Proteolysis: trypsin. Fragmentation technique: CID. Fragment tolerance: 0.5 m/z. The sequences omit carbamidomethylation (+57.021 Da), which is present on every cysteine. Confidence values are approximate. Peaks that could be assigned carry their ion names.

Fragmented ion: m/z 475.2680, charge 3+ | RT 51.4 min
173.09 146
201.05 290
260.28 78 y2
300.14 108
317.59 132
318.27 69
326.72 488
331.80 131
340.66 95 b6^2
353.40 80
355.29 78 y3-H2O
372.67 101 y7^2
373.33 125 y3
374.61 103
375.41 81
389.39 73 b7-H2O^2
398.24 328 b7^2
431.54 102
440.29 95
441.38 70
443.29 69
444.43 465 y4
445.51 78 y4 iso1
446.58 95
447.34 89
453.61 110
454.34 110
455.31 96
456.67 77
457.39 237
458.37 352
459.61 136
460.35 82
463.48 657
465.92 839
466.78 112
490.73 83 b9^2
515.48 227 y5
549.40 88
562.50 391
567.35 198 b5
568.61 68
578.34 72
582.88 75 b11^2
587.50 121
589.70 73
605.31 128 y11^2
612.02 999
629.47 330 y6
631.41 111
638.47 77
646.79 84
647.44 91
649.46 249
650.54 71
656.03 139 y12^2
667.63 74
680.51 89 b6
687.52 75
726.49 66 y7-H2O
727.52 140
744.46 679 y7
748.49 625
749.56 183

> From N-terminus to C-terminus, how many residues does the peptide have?
13 amino acid residues.

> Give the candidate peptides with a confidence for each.
LTHQSIDNAALLK (confidence 0.99)

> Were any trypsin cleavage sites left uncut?
Missed sites: 0.

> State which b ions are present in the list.
b5, b6, b7, b9 and b11.

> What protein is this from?
Alpha-acetolactate synthase (alsS, A0A0H3KI69), residues 112 to 124.